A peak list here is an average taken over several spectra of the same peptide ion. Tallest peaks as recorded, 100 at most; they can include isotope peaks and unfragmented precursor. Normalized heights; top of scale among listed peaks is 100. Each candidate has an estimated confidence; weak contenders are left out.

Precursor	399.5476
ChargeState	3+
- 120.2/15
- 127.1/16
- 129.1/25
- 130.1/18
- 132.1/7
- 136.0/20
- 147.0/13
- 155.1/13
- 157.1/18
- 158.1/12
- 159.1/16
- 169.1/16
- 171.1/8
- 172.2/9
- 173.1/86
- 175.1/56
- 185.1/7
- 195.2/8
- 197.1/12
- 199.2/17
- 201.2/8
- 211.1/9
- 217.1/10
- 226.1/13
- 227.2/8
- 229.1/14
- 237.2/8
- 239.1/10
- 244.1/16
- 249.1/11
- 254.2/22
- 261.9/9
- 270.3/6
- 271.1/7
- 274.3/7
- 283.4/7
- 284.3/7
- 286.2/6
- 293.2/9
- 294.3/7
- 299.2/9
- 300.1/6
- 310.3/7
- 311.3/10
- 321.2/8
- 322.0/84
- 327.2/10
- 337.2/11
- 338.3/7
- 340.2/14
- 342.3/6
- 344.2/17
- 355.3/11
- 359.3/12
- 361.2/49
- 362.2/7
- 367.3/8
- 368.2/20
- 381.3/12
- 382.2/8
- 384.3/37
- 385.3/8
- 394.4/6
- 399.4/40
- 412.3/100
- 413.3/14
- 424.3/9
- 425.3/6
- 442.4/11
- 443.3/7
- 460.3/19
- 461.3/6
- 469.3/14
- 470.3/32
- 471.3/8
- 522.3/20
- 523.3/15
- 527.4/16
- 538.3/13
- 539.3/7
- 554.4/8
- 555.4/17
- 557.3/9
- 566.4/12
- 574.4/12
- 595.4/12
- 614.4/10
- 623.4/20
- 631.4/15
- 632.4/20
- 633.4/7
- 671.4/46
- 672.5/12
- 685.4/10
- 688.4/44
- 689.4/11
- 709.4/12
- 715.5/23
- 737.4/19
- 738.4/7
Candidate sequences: {"RPTGPGGNVWR": "99%"}
Molecular formula: C52H81N19O14
Matched intensity: 31%
Order not shown by the fragments: R1-P2
Peak assignments:
- 412.3: b4
- 175.1: y1
- 361.2: y2
- 688.4: y6
- 384.3: a4 or y7-H2O++
- 254.2: b2
- 623.4: b7
- 460.3: y3
- 737.4: b8
- 159.1: imm(W)
- 631.4: y5
- 413.3: b4 isotope
- 566.4: b6
- 574.4: y4
- 355.3: b3
- 689.4: y6 isotope
- 557.3: y4-NH3
- 237.2: b2-NH3
- 362.2: y2 isotope
- 738.4: b8 isotope
- 461.3: y3 isotope

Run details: The biological source of the sample is Zea mays. The data were collected using HCD fragmentation. Fragment tolerance: 0.5 m/z.